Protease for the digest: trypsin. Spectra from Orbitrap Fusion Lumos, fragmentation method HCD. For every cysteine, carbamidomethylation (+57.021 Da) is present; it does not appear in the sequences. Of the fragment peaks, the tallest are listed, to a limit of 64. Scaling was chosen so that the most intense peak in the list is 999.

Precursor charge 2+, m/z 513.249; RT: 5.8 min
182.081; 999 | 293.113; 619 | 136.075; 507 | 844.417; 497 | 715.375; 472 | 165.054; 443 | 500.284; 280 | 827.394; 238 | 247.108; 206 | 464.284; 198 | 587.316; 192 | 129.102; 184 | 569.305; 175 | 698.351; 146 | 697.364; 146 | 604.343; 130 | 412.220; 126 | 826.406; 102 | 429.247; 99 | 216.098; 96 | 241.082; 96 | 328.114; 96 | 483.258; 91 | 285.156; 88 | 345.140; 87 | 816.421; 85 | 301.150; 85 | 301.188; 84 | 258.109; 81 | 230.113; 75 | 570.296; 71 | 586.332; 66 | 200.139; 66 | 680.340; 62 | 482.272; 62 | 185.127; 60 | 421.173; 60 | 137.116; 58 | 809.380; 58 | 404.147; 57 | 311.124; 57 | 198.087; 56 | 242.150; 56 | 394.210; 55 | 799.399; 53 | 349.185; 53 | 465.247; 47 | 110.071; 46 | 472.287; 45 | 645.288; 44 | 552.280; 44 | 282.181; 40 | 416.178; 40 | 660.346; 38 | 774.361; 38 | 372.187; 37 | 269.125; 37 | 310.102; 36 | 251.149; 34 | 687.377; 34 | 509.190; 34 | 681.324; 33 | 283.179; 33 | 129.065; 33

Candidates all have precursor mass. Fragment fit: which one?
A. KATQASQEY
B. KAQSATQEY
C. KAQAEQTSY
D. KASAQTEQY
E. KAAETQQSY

KATQASQEY, candidate A. Matched b and y ions: 9 for A, 6 for B, 3 for C, 4 for D and 3 for E.

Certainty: near certain, 99%
Labelled peaks: 182.081 y1, 293.113 y2-H2O, 136.075 imm. Y, 844.417 b8, 715.375 b7, 500.284 b5, 827.394 b8-NH3, 587.316 b6, 569.305 b6-H2O, 698.351 b7-NH3, 697.364 b7-H2O, 412.220 b4-NH3, 826.406 b8-H2O, 429.247 b4, 216.098 internal-SQ, 483.258 b5-NH3, 285.156 b6-H2O²⁺, 345.140 internal-SQE, 816.421 a8, 301.150 internal-ATQ, 301.188 b3, 258.109 internal-QE, 230.113 internal-TQ, 200.139 b2, 482.272 b5-H2O, 421.173 y3-H2O, 311.124 y2, 198.087 internal-SQ-H2O, 349.185 b7-H2O²⁺, 472.287 a5, 416.178 internal-ASQE, 372.187 internal-ATQA, 687.377 a7, 509.190 y4-NH3, 283.179 b3-H2O